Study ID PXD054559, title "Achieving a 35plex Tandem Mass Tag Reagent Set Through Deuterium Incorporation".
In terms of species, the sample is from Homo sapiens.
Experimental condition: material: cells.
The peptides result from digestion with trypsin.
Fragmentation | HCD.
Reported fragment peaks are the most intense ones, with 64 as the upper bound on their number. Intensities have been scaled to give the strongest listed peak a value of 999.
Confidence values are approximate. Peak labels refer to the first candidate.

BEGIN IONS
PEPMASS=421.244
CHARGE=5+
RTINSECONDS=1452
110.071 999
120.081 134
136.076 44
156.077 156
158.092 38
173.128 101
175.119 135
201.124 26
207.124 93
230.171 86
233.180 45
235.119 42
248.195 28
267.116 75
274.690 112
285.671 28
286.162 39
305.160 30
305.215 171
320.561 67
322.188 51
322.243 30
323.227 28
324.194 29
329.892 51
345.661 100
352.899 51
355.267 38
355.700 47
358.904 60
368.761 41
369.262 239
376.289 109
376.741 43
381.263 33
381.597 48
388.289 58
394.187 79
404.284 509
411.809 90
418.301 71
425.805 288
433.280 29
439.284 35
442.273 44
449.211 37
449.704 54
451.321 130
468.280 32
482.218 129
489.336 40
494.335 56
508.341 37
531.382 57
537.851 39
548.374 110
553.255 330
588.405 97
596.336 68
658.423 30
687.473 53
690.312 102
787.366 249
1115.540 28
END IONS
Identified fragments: 175.119 [y(1)+], 322.188 [y(2)+], 482.218 [y(3)+], 553.255 [y(4)+], 690.312 [y(5)+], 345.661 [y(5)++], 787.366 [y(6)+], 394.187 [y(6)++], 1115.540 [y(9)+], 369.262 [b(1)++], 425.805 [b(2)++], 494.335 [b(3)++], 329.892 [b(3)+++], 537.851 [b(4)++], 358.904 [b(4)+++], 658.423 [b(6)++], 439.284 [b(6)+++], 158.092 [y(1)-NH3+], 305.160 [y(2)-NH3+], 449.704 [y(7)-NH3++], 173.128 [internal SL-CO], 201.124 [internal SL], 207.124 [internal PH-CO], 235.119 [internal PH], 110.071 [immonium H], 120.081 [immonium F], 305.215 [cleaved tag]
Candidates, best first:
- (+304.21)-K(+304.21)LHSLQPHAC(+57.02)FR, 99%
Modifications: a TMTpro tag on the N-terminus, a TMTpro tag on K1 and carbamidomethylation on C10 | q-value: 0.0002 | Source protein: Cytoplasmic dynein 1 heavy chain 1 (DYNC1H1, Q14204) | Measured neutral mass: 2101.184 Da | Stretches of unproven order: L5-Q6